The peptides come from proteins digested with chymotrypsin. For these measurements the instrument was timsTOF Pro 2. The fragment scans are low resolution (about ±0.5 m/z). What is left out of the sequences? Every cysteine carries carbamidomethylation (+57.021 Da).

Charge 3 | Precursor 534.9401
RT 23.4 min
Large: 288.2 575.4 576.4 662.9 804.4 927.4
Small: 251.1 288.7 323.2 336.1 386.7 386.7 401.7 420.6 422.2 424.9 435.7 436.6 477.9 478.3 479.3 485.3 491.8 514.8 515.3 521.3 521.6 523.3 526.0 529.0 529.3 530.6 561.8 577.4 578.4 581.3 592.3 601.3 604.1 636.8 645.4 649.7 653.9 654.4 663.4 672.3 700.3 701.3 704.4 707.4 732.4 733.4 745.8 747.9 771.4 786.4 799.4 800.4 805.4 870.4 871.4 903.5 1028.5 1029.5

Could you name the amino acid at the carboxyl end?
F, phenylalanine.

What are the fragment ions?
478.3 y4
575.4 y5 +P
288.2 y5^2
733.4 y7 +GT
804.4 y8 +A
903.5 y9 +V
662.9 y13^2
336.1 b3 +DYG
601.3 b5 +QH
700.3 b6 +V
799.4 b7 +V
870.4 b8 +A
435.7 b8^2
927.4 b9 +G
1028.5 b10 +T
514.8 b10^2
786.4 y8-H2O
251.1 a2
529.3 prec-H2O^3
479.3 y4 M+1
701.3 b6 M+1
800.4 b7 M+1
805.4 y8 M+1
871.4 b8 M+1

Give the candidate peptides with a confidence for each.
DYGQHVVAGTPGRVF
Posterior probability: 0.99

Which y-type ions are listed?
y4, y5, y7, y8, y9 and y13.